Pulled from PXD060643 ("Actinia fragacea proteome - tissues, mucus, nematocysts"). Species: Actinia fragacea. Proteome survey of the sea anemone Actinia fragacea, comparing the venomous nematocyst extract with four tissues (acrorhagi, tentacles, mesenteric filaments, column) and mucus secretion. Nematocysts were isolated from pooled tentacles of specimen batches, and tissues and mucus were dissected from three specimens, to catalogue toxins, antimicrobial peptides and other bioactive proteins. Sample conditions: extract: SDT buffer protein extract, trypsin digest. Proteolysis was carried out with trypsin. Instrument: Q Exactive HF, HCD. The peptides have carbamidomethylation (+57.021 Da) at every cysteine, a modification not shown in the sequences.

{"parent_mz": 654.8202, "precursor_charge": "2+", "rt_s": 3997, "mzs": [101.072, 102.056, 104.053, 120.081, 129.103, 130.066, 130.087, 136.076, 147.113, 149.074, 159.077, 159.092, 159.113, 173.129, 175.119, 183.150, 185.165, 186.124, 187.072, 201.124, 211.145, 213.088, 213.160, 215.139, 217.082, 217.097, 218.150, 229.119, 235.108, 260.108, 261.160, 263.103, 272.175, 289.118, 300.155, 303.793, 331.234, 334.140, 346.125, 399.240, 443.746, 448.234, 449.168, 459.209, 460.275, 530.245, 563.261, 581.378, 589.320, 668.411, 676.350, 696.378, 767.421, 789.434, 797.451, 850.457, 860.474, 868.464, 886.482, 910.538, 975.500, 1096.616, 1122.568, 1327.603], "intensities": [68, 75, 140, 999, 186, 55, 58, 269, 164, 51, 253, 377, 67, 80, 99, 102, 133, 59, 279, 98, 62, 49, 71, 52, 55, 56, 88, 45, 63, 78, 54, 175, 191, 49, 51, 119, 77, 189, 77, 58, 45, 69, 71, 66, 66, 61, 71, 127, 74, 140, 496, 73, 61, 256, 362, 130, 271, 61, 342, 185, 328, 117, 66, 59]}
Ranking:
- DAFDALSEELAK 99%
Elemental formula: C57H89N13O22
Precursor mass error: +1.0 ppm
Share of listed intensity explained: 52%
Bond coverage: 10 of 11
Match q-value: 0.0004
Observed mass: 1307.626 Da
Stretches of unproven order: D1-A2
Peak labels: Imm-E 102.056 | Imm-F 120.081 | y1-H2O 129.103 | y1-NH3 130.087 | y1 147.113 | a2 159.077 | b2 187.072 | y2-NH3 201.124 | internal-SE 217.082 | y2 218.150 | internal-FD-CO 235.108 | internal-FD 263.103 | internal-DAL 300.155 | y3 331.234 | b3 334.140 | internal-SEE 346.125 | b4 449.168 | internal-LSEE 459.209 | y4 460.275 | y5 589.320 | y6 676.350 | y7 789.434 | y8 860.474 | y9 975.500 | y10 1122.568